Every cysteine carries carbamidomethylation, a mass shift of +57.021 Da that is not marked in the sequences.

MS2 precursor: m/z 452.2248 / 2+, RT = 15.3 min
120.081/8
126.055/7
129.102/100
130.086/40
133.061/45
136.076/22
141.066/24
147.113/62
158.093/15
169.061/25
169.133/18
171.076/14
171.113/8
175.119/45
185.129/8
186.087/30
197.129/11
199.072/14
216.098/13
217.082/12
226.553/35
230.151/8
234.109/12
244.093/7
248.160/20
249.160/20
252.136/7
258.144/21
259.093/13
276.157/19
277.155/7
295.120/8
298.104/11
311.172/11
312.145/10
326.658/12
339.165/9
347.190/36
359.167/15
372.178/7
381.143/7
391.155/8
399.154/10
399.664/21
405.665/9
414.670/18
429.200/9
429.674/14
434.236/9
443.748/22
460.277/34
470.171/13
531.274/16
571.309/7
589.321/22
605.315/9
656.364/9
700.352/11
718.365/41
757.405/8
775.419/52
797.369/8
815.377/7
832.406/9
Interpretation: ANEELAEK (confident)
Molecular formula: C37H62N10O16 | Precursor error: +0.6 ppm | Explained intensity: 42% | Bond coverage: 7 of 7 | From protein: L-glutamate gamma-semialdehyde dehydrogenase (Ferpe_1995, H9UEV0) | Location: 78-85 | Measured neutral mass: 902.435 Da | Termini: one end was not made by the enzyme | Order not fixed by the main ion series: none
Peak assignments: y1-H2O 129.102, y1-NH3 130.086, y1 147.113, a2 158.093, b2-NH3 169.061, b2 186.087, y2-H2O 258.144, y2 276.157, b3-NH3 298.104, y3 347.190, internal EEL 372.178, y4 460.277, y5-H2O 571.309, y5 589.321, y6-H2O 700.352, y6 718.365, y7-NH3 815.377, y7 832.406

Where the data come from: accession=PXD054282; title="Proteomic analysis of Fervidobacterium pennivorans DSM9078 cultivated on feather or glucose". Species: Fervidobacterium pennivorans DSM 9078. Sample conditions: strain: DSM 9078; genome: CP003260. The proteins were cleaved with trypsin. MS used: Orbitrap Exploris 480.